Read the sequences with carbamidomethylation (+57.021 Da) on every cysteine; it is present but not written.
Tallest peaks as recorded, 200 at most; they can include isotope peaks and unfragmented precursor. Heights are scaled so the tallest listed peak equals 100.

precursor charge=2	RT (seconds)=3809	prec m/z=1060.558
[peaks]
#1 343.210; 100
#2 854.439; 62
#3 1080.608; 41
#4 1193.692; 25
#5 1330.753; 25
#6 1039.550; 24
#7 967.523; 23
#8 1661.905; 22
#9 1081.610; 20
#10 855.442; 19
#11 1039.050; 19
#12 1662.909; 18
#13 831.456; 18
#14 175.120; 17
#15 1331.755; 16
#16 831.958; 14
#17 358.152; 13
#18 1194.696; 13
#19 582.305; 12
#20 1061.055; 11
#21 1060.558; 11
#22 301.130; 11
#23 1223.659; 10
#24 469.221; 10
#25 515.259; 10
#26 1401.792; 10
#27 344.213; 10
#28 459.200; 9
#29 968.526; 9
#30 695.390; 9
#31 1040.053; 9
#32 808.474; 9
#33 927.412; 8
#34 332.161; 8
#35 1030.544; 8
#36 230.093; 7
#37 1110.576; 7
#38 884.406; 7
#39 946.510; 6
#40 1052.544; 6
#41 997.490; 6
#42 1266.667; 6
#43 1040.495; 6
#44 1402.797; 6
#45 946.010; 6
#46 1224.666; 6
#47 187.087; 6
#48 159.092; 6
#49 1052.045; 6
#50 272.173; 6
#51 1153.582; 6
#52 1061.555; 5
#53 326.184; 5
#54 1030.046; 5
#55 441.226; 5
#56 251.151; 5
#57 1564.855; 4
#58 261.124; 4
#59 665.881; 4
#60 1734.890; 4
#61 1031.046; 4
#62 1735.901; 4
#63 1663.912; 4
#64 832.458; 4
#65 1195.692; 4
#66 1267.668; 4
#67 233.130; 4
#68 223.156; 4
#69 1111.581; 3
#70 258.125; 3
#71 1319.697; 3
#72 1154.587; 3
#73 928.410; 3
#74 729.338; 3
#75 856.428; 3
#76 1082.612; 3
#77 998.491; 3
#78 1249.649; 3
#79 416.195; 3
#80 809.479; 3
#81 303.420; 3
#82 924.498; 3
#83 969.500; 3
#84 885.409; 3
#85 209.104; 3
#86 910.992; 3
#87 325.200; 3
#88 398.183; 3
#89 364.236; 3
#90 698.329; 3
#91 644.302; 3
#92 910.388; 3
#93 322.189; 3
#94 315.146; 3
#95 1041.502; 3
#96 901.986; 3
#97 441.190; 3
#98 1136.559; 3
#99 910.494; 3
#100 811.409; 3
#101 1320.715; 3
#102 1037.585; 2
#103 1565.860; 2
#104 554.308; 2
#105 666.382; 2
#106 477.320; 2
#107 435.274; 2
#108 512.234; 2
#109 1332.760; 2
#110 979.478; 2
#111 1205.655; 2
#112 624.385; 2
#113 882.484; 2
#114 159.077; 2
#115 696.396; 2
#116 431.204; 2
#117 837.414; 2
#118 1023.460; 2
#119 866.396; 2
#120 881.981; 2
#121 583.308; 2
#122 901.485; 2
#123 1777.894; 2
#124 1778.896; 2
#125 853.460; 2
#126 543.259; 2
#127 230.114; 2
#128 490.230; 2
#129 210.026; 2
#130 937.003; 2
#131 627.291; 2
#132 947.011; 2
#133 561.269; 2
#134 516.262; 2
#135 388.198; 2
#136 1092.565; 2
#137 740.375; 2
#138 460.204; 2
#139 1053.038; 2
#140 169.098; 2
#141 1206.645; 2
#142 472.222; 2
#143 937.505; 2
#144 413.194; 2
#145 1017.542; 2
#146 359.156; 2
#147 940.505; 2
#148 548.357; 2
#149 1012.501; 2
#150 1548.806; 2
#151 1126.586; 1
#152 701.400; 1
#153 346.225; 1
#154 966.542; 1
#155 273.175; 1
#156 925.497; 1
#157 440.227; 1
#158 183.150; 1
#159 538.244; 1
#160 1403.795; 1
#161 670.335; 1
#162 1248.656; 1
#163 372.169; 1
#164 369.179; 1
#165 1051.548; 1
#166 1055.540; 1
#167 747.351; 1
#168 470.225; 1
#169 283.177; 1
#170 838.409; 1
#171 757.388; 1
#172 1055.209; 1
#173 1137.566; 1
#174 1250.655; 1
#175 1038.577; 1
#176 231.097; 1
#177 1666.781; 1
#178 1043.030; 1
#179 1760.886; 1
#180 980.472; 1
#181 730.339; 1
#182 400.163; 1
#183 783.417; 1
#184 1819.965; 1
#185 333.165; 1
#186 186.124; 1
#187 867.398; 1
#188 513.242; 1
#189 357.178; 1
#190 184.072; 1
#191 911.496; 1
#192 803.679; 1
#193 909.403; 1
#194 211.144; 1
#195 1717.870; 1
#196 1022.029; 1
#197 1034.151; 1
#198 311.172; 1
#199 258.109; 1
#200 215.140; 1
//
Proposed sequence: (+43.01)-WAGTPYAHIIIPIEGDPAR
Posterior probability: 0.85
Mods: carbamylation on the N-terminus
Chemical formula: C98H146N26O27
Calculated mass: 2119.0851 Da
Bond coverage: 16 of 18
Neutral mass: 2119.101 Da
Order taken from the database: G15-D16, P17-A18
Ions assigned: 343.21 y3+; 854.44 y8+; 1080.61 y10+; 1193.69 y11+; 1330.75 y12+; 967.52 y9+; 1661.91 y15+; 1081.61 y10+ M+1; 855.44 y8+ M+1; 1662.91 y15+ M+1; 831.46 y15++; 175.12 y1+; 1331.76 y12+ M+1; 831.96 y15++ M+1; 358.15 b3+; 1194.70 y11+ M+1; 582.31 internal PYAHI; 1061.06 p++ M+1; 1060.56 p++; 301.13 b2+; 469.22 internal PYAH; 515.26 y5+; 1401.79 y13+; 344.21 y3+ M+1; 459.20 b4+; 968.53 y9+ M+1; 695.39 internal PYAHII; 927.41 b8+; 332.16 internal PYA; 230.09 b1+; 946.51 y18++ M+1; 1052.54 p-NH3++ M+1; 1266.67 b11+; 1040.50 b9+; 1402.80 y13+ M+1; 946.01 y18++; 159.09 Imm-W; 1052.05 p-NH3++; 1153.58 b10+; 1061.56 p++ M+2; 326.18 y3-NH3+; 251.15 internal HI; 1564.86 y14+; 261.12 internal PY; 665.88 y12++; 1663.91 y15+ M+2; 832.46 y15++ M+2; 1195.69 y11+ M+2; 1267.67 b11+ M+1; 233.13 internal PY-CO; 223.16 internal HI-CO; 1154.59 b10+ M+1; 928.41 b8+ M+1; 1082.61 y10+ M+2; 209.10 internal AH; 910.99 y17++ M+1; 325.20 y3-H2O+; 364.24 internal HII; 644.30 y6+; 322.19 internal AHI; 1041.50 b9+ M+1; 901.99 y17-NH3++; 441.19 b4-H2O+; 910.49 y17++; 1565.86 y14+ M+1; 666.38 y12++ M+1; 477.32 internal HIII; 435.27 internal AHII; 512.23 internal PIEGD; 1332.76 y12+ M+2; 882.48 y16++ M+1; 159.08 internal GT; 696.40 internal PYAHII M+1; 431.20 a4+; 837.41 y8-NH3+; 881.98 y16++; 583.31 internal PYAHI M+1; 901.49 y17-H2O++; 1777.89 b16+; 1778.90 b16+ M+1; 230.11 internal AGT; 937.00 y18-H2O++; 947.01 y18++ M+2; 516.26 y5+ M+1; 460.20 b4+ M+1; 1053.04 p-NH3++ M+2; 169.10 internal PA; 937.51 y18-H2O++ M+1; 359.16 b3+ M+1; 1012.50 a9+; 701.40 y13++; 440.23 y4-H2O+; 183.15 internal IP-CO; 538.24 b5-H2O+; 1403.80 y13+ M+2; 1248.66 b11-H2O+; 372.17 internal YAH; 1051.55 p-H2O++; 470.23 internal PYAH M+1; 838.41 y8-NH3+ M+1; 757.39 y7+; 231.10 b1+ M+1; 1819.97 y17+; 333.17 internal PYA M+1; 513.24 internal PIEGD M+1; 911.50 y17++ M+2; 909.40 b8-H2O+; 211.14 internal IP

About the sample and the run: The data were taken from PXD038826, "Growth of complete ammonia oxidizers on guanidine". Taxonomy: Candidatus Nitrospira inopinata. The protein sample was treated with trypsin for digestion. The instrument was Q Exactive HF, and the fragmentation method was HCD.